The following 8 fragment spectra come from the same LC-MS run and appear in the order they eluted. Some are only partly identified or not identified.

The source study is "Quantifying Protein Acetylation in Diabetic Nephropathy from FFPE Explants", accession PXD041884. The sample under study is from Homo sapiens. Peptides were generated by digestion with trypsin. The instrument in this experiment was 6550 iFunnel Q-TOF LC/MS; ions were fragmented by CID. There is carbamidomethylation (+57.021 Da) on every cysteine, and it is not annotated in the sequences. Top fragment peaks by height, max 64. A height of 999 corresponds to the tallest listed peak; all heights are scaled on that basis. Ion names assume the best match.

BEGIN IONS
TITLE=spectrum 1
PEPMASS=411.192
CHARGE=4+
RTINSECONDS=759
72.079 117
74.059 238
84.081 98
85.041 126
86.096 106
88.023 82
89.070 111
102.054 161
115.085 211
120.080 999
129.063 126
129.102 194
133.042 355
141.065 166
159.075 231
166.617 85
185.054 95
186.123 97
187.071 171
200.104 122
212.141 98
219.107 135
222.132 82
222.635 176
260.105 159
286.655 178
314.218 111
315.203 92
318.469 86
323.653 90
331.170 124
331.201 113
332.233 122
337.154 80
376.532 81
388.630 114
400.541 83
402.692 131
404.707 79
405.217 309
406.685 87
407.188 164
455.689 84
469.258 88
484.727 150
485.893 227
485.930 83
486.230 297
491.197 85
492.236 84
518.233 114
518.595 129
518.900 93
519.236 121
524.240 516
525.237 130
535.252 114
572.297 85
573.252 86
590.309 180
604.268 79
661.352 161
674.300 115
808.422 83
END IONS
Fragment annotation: 74.059 y1++ +K; 332.233 y3+ +GK; 166.617 y3++; 590.309 y5+ +EE; 661.352 y6+ +A; 808.422 y7+ +F; 404.707 y7++; 484.727 y8++ +C; 535.252 y9++ +T; 485.893 y12+++ +DK(+14.02)E; 524.240 y13+++ +D; 187.071 b2+ +AD; 573.252 b5+ +DK(+14.02)E; 674.300 b6+ +T; 491.197 b8++ +CF; 129.102 y1-H2O+; 314.218 y3-H2O+; 315.203 y3-NH3+; 222.132 y4-H2O++; 572.297 y5-H2O+; 286.655 y5-H2O++; 159.075 a2+; 406.685 precursor-H2O++++; 186.123 int. GK; 84.081 imm(K-NH3); 102.054 imm(E); 120.080 imm(F); 133.042 imm(C(cam)); 486.230 y12+++ isotope
Call: ADDK(+14.02)ETCFAEEGKK
Confidence in the match: 0.60
Alternatives: ADDKE(+14.02)TCFAEEGKK, probability 0.15; ADD(+14.02)KETCFAEEGKK, probability 0.10
The fragments leave the site open.
Organism: Homo sapiens; Precursor neutral mass: 1640.739 Da

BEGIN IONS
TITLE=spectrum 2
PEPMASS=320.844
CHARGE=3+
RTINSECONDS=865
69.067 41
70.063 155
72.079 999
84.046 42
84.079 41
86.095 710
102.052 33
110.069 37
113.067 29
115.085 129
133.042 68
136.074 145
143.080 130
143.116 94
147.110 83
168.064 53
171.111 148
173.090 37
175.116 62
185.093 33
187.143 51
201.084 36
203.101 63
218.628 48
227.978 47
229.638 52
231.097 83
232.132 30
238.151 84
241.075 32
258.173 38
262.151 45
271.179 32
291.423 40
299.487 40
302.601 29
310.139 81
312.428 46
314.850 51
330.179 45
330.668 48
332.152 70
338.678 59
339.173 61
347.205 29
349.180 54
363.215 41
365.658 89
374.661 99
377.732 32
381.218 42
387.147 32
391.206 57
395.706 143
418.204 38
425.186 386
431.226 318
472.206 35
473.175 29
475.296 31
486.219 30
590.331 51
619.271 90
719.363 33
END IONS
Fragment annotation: 147.110 y1+ +K; 475.296 y3+ +WK(+14.02); 238.151 y3++; 590.331 y4+ +D; 719.363 y5+ +E; 395.706 y6++ +A; 431.226 y7++ +A; 171.111 b2+ +VA; 486.219 b5+ +AED; 229.638 y3-NH3++; 143.116 a2+; 387.147 int. AAED; 72.079 imm(V); 84.079 imm(K-NH3)
Call: VAAEDWK(+14.02)K
Confidence in the match: 0.75
Alternatives: VAAEDWKK(+14.02), probability 0.10; other, probability 0.15
The fragments leave the site open.
Precursor neutral mass: 959.510 Da

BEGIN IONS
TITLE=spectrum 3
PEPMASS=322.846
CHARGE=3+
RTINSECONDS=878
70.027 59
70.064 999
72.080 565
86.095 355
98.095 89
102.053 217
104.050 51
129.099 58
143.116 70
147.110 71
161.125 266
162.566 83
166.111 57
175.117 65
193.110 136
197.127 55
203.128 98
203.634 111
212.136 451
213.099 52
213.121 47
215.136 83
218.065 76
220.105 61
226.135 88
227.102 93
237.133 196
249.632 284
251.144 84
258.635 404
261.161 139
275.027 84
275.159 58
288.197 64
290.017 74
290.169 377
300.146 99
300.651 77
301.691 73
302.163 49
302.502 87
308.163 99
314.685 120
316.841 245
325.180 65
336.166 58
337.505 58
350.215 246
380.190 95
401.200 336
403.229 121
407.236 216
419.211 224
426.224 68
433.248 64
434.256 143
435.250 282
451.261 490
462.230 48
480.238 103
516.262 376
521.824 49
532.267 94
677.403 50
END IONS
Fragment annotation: 161.125 y1+ +K(+14.02); 290.169 y2+ +E; 419.211 y3+ +E; 516.262 y4+ +P; 258.635 y4++; 237.133 b2+ +VH; 350.215 b3+ +L; 451.261 b4+ +T; 226.135 b4++; 143.116 y1-H2O+; 401.200 y3-H2O+; 249.632 y4-H2O++; 433.248 b4-H2O+; 316.841 precursor-H2O+++; 197.127 int. LT-H2O; 215.136 int. LT; 227.102 int. PE; 70.064 imm(P); 72.080 imm(V); 86.095 imm(L/I); 102.053 imm(E)
Call: VHLTPEEK(+14.02)
Confidence in the match: 0.75
Alternatives: VHLTPEE(+14.02)K, probability 0.10
The fragments leave the site open.
Precursor neutral mass: 965.516 Da

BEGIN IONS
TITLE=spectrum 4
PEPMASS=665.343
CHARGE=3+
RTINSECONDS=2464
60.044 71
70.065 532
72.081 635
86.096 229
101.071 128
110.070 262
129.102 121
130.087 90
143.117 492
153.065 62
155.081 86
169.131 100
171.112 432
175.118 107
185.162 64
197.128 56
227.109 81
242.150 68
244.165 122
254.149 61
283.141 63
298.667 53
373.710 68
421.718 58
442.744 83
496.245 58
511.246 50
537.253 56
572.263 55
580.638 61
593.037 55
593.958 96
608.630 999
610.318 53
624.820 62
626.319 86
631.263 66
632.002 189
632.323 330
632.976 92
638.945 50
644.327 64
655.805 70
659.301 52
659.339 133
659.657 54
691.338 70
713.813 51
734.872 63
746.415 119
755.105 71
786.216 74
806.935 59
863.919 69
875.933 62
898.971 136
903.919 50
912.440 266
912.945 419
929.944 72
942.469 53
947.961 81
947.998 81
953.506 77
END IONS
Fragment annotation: no assignments
Call: unknown
Precursor neutral mass: 1993.007 Da

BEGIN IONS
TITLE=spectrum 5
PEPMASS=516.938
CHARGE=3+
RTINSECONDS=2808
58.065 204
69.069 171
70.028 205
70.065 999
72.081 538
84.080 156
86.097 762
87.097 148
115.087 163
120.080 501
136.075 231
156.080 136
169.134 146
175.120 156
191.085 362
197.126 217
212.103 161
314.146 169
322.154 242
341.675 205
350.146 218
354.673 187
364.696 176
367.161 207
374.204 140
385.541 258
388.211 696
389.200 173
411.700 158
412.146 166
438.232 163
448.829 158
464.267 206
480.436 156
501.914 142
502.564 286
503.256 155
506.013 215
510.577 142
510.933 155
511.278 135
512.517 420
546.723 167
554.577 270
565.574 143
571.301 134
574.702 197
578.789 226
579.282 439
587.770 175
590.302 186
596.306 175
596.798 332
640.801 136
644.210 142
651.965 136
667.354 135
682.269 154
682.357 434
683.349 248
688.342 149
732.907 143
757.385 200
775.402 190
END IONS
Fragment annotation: 175.120 y1+ +R; 464.267 y4+ +AAF; 579.282 y5+ +D; 775.402 y7+ +PV; 388.211 y7++; 590.302 b4+; 578.789 b10++; 757.385 y7-H2O+; 510.933 precursor-H2O+++; 70.065 imm(P); 72.081 imm(V); 120.080 imm(F)
Call: WK(+14.02)NFPSPVDAAFR
Confidence in the match: 0.85
Alternatives: other, probability 0.15
Intensity explained: 30%; Cleavages seen: 6 of 12; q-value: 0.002; Organism: Homo sapiens; Precursor neutral mass: 1547.792 Da; Residues the ladder does not order: W1-F4, P5-S6, P7-V8, A11-F12

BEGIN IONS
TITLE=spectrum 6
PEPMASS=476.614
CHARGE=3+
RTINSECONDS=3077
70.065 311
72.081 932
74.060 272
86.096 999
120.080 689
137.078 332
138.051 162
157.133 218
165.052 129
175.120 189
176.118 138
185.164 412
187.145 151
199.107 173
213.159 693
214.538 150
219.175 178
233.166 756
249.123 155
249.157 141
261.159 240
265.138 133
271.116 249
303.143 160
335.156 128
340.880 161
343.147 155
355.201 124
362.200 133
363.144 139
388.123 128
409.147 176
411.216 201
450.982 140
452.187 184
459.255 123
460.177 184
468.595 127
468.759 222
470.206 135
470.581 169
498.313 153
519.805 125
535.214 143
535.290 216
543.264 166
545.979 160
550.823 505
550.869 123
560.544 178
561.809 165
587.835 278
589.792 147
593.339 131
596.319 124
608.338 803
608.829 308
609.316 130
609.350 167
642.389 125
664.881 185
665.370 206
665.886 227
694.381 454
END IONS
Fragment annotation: 175.120 y1+ +R; 642.389 y5+; 550.823 y9++; 608.338 y10++ +D; 664.881 y11++ +L; 213.159 b2+ +VL; 185.164 a2+; 459.255 int. PFTI; 70.065 imm(P); 72.081 imm(V); 74.060 imm(T); 86.096 imm(L/I); 120.080 imm(F)
Call: VLDPFTIK(+14.02)PLDR
Confidence in the match: 0.30
Alternatives: VLDPFTIKPLD(+14.02)R, probability 0.05; other, probability 0.65
The fragments leave the site open.
Precursor neutral mass: 1426.820 Da

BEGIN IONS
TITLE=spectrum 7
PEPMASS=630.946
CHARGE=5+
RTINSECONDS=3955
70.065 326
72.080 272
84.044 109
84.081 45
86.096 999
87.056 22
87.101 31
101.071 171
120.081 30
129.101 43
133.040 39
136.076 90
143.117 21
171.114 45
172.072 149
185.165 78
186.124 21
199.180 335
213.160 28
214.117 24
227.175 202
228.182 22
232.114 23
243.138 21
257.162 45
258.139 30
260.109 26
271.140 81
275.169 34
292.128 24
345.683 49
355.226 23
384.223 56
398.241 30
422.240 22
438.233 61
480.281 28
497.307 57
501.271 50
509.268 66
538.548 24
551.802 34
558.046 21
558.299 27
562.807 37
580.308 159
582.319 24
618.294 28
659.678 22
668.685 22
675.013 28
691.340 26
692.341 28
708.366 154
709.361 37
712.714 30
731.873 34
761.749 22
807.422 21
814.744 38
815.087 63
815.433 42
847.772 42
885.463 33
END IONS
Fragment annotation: 275.169 y2+ +QK; 438.233 y3+ +Y; 509.268 y4+ +A; 580.308 y5+ +A; 708.366 y6+ +Q; 807.422 y7+ +V; 501.271 y9++ +PP; 551.802 y10++ +T; 814.744 y21+++; 847.772 y22+++ +V; 885.463 y23+++ +L; 227.175 b2+ +LL; 398.241 b4+ +GN; 497.307 b5+ +V; 129.101 y1-H2O+; 257.162 y2-H2O+; 691.340 y6-NH3+; 480.281 b5-NH3+; 199.180 a2+; 143.117 int. LG-CO; 171.114 int. LG; 172.072 int. GN; 185.165 int. VL-CO; 186.124 int. NV-CO; 213.160 int. VL; 214.117 int. NV; 271.140 int. GNV; 292.128 int. YQ; 384.223 int. LGNV; 422.240 int. PPVQ; 70.065 imm(P); 72.080 imm(V); 84.044 imm(E-H2O); 84.081 imm(K-NH3); 86.096 imm(L/I); 87.056 imm(N); 101.071 imm(Q); 120.081 imm(F); 136.076 imm(Y); 87.101 imm(L/I) isotope
Call: LLGNVLVCVLAHHFGK(+14.02)EFTPPVQAAYQK
Confidence in the match: 0.25
Alternatives: LLGNVLVCVLAHHFGKE(+14.02)FTPPVQAAYQK, probability 0.05; other, probability 0.70
The fragments leave the site open.
Precursor neutral mass: 3149.694 Da

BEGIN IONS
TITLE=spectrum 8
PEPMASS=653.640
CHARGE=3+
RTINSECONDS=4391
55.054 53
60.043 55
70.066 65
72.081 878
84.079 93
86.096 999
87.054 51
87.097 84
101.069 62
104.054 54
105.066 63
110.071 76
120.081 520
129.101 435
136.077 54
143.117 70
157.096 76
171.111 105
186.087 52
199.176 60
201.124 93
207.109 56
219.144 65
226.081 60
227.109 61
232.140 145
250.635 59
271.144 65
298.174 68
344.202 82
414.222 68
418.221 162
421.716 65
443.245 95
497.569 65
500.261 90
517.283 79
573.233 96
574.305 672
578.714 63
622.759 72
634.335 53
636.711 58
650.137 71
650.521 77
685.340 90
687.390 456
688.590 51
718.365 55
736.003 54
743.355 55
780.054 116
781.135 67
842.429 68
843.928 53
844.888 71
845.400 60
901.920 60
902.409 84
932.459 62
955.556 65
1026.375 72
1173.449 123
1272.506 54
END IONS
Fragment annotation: 232.140 y2+ +GR; 418.221 y3+ +W; 517.283 y4+ +V; 574.305 y5+ +G; 687.390 y6+ +L; 344.202 y6++; 844.888 y14++; 901.920 y15++ +N; 157.096 b2+ +GV; 271.144 b3+ +N; 1026.375 b9+; 1173.449 b10+ +F; 1272.506 b11+ +V; 500.261 y4-NH3+; 250.635 y4-NH3++; 129.101 a2+; 143.117 int. LG-CO; 171.111 int. LG; 60.043 imm(S); 72.081 imm(V); 86.096 imm(L/I); 87.054 imm(N); 120.081 imm(F)
Call: GVNECDIESFVLGVWGR and a sodium ion in place of a proton (+21.982 Da), position not fixed by the fragments
Confidence in the match: 0.90
Organism: Homo sapiens; Precursor neutral mass: 1957.898 Da